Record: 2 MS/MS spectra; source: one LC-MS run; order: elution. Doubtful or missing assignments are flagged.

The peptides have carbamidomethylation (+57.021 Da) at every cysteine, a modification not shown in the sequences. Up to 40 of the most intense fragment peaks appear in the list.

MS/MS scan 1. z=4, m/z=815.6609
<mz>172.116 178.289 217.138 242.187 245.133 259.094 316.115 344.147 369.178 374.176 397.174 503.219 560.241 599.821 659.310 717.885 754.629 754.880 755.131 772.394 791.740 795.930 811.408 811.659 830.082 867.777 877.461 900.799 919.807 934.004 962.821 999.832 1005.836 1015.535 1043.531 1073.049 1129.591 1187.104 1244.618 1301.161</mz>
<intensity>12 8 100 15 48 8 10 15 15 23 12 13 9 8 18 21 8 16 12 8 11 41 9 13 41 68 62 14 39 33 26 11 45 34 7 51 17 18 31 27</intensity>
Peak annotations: -
Peptide matches: unassigned

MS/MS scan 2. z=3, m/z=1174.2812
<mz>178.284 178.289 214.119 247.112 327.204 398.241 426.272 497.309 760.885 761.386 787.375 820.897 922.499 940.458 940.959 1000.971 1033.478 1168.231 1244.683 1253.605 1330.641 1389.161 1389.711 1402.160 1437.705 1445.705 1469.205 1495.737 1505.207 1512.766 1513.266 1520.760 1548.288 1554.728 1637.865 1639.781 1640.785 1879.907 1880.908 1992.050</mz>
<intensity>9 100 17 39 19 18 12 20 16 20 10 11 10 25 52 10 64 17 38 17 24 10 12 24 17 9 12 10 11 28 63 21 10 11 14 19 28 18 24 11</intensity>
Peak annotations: -
Peptide matches: unassigned

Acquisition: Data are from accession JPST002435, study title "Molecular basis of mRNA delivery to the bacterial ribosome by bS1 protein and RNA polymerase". The sample comes from Escherichia coli. The sample: fraction: peptide SEC fraction 6. Enzyme used for proteolysis: trypsin. Peptides were fragmented with HCD and the spectra were recorded on Orbitrap Fusion Lumos.